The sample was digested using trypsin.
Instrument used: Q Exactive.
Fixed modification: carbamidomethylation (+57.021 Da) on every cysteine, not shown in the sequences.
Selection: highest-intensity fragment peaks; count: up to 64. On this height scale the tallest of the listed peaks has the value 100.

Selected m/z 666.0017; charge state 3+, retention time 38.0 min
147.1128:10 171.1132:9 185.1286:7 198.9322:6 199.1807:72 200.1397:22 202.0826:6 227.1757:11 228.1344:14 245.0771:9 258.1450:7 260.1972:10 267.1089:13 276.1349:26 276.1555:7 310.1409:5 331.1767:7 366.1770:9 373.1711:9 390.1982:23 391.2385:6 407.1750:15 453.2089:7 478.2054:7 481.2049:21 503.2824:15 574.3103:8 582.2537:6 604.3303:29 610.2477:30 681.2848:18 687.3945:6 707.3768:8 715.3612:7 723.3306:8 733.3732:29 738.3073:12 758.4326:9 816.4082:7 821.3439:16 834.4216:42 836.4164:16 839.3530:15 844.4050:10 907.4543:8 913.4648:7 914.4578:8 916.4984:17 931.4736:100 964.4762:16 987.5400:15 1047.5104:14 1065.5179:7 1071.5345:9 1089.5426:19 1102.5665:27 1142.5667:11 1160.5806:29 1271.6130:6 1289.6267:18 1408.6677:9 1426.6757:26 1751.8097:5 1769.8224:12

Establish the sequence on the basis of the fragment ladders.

The precursor's neutral mass is 1994.983 Da, given m/z 666.0017 and charge 3+.

The y ions, taken from the C-terminus, build up from water plus a proton (19.018):
y1 147.1128: +128.0950 = K
y2 276.1555: +129.0427 = E
y3 390.1982: +114.0427 = N
y4 503.2824: +113.0842 = L/I
y5 604.3303: +101.0479 = T
y6 733.3732: +129.0429 = E
y7 834.4216: +101.0484 = T
y8 931.4736: +97.0520 = P
y10 1089.5426: +158.0690 = a mass that would fit A + S, or G + T
y11 1160.5806: +71.0380 = A
y12 1289.6267: +129.0461 = E
y13 1426.6757: +137.0490 = H
y 1769.8224: +343.1467 = an unread stretch
Taking the last y ion from MH+ leaves 226.17 = a mass that would fit L/I + L/I

b ladder as read from the N-terminus, with a proton (1.007) as the base:
b2 227.1757: +226.1684 = a mass that would fit L/I + L/I
b 707.3768: +480.2011 = an unread stretch
b 836.4164: +129.0396 = E
b 907.4543: +71.0379 = A
b 964.4762: +57.0219 = G
b 1065.5179: +101.0417 = T

Result: <226.1684><343.1467>HEAGTPTETLNEK, incomplete where a mass is shown. L stands for leucine or isoleucine, which have the same mass.

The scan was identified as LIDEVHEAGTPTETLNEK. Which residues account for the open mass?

226.1684: LI, 226.168 by calculation
343.1467: DEV, 343.138 by calculation
The peptide's calculated mass is 1994.980 Da.

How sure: high
Explained peaks: y1 +K = 147.1128, y2 +E = 276.1555, y3 +N = 390.1982, y4 +L = 503.2824, y5 +T = 604.3303, y6 +E = 733.3732, y7 +T = 834.4216, y8 +P = 931.4736, y10 +GT = 1089.5426, y11 +A = 1160.5806, y12 +E = 1289.6267, y13 +H = 1426.6757, y16 +DEV = 1769.8224, b2 +LI = 227.1757, b6 = 707.3768, b7 +E = 836.4164, b8 +A = 907.4543, b9 +G = 964.4762, b10 +T = 1065.5179, y2-18 = 258.1450, y3-17 = 373.1711, y6-18 = 715.3612, y7-18 = 816.4082, y8-18 = 913.4648, y10-18 = 1071.5345, y11-18 = 1142.5667, y12-18 = 1271.6130, y13-18 = 1408.6677, y16-18 = 1751.8097, b10-18 = 1047.5104, a2 = 199.1807, int(LN-28) = 200.1397, int(LN) = 228.1344, int(DE) = 245.0771, int(HE) = 267.1089, int(EVH) = 366.1770, int(DEVH) = 481.2049